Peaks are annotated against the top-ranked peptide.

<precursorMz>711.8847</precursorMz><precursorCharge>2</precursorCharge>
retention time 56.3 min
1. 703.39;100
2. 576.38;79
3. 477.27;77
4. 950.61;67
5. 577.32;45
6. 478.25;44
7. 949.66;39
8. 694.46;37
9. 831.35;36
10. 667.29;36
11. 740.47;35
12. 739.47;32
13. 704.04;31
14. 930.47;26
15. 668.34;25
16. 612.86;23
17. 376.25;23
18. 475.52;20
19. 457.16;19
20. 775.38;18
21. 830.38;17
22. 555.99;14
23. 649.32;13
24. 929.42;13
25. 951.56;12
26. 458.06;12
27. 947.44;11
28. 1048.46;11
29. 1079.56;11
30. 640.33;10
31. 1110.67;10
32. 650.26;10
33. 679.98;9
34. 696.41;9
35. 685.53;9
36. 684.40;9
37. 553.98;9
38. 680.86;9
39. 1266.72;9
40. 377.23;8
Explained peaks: {"y1": 376.25, "y1 13C": 377.23, "b4-NH3": 457.16, "y6++": 475.52, "y2": 477.27, "y3": 576.38, "b6-NH3": 667.29, "b6": 684.40, "y4": 739.47, "b7-NH3": 830.38, "b8-NH3": 929.42, "y6": 949.66}
Candidate: QANC[+57.0215]PLYVTK[+229.1629], high
Modifications: carbamidomethylation on C4 and a TMT 6/10/11-plex tag on K10
Chemical formula: C60[13C]4H104N15[15N]O18S
Monoisotopic mass: 1421.7540 Da
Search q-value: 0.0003
From protein: Dihydropyrimidinase-related protein 4 (DPYSL4, O14531)
Location: 245-254
Protein's organism: Homo sapiens
Neutral mass: 1421.755 Da
Order not fixed by the main ion series: Q1-C4, P5-L6

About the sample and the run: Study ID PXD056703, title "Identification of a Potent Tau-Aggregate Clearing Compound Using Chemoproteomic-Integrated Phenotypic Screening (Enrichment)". Sample species: Homo sapiens. Sample conditions: strain: SH-SY5Y; material: cell lysate; extract: streptavidin enrichment of probe-labelled proteins. Protease for the digest: trypsin. These are CID spectra acquired on Orbitrap Fusion Lumos. The fragment scans are low resolution (about ±0.5 m/z).